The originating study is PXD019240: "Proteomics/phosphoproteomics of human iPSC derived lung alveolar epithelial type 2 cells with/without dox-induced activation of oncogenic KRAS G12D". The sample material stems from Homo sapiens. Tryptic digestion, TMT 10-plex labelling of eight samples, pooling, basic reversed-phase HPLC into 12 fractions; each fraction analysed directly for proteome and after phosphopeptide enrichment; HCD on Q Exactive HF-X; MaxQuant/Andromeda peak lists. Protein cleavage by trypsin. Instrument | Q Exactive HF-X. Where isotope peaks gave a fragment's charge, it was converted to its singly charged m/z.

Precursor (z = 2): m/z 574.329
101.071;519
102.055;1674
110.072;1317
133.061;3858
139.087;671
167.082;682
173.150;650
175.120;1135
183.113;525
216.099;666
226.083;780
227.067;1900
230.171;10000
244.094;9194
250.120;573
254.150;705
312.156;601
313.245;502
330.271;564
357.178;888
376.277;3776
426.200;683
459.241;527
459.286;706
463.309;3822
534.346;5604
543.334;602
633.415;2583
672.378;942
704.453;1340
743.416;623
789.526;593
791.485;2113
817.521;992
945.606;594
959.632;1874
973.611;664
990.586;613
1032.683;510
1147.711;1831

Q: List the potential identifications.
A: DQLSAVASK[+229.1629] (prob. 99%)

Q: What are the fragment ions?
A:
immonium Q	101.071
a2	216.099
b2-H2O	226.083
b2-NH3	227.067
whole tag	230.171
b2	244.094
b3	357.178
y1	376.277
b4-H2O	426.200
y2	463.309
y3	534.346
y4	633.415
y5	704.453
y6	791.485

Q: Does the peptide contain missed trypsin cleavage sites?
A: Missed cleavages: none.

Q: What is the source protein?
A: COMM domain-containing protein 9 (COMMD9, Q9P000), residues 190 to 198.

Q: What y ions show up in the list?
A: y1, y2, y3, y4, y5 and y6.

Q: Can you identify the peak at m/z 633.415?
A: The m/z 633.415 peak is y4, meaning the last 4 residues (VASK), charge 1+.